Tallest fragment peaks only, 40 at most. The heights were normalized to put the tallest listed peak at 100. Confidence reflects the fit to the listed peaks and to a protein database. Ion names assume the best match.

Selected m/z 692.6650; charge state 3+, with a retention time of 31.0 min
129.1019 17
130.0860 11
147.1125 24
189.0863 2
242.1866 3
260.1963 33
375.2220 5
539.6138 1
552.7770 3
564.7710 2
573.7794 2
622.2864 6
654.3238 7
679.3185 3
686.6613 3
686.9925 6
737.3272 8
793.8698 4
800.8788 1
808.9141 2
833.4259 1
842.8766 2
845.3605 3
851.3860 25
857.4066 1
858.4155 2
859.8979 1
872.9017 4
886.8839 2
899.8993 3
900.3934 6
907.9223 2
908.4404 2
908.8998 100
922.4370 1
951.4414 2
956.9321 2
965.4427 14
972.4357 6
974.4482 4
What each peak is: 147.1125 y1 +K, 260.1963 y2 +L, 375.2220 y3 +D, 833.4259 y7, 552.7770 y9^2 +RD, 808.9141 y13^2, 654.3238 y16^3 +TQD, 857.4066 b7, 972.4357 b8 +D, 564.7710 b9^2 +R, 622.2864 b10^2 +D, 737.3272 b12^2 +TE, 793.8698 b13^2 +I, 851.3860 b14^2 +D, 908.8998 b15^2 +D, 965.4427 b16^2 +L, 129.1019 y1-18, 130.0860 y1-17, 242.1866 y2-18, 842.8766 b14-17^2, 899.8993 b15-18^2, 900.3934 b15-17^2, 956.9321 b16-17^2, 189.0863 a2, 686.6613 prec-18^3, 686.9925 prec-17^3
Candidate peptides: {"DTQDRLQDRDTEIDDLK": 0.99}
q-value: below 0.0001; Observed mass: 2074.973 Da

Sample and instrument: Species listed for the study: Homo sapiens and Mus musculus. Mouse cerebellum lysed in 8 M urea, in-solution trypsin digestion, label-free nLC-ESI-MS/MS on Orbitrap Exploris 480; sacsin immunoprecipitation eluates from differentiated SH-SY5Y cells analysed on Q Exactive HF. Recorded for this sample: strain: C57BL/6; material: cerebellum; genotype: wild type; extract: whole tissue lysate (8 M urea); method: Orbitrap Exploris 480. The enzyme used for digestion was trypsin. Fragmentation used: HCD.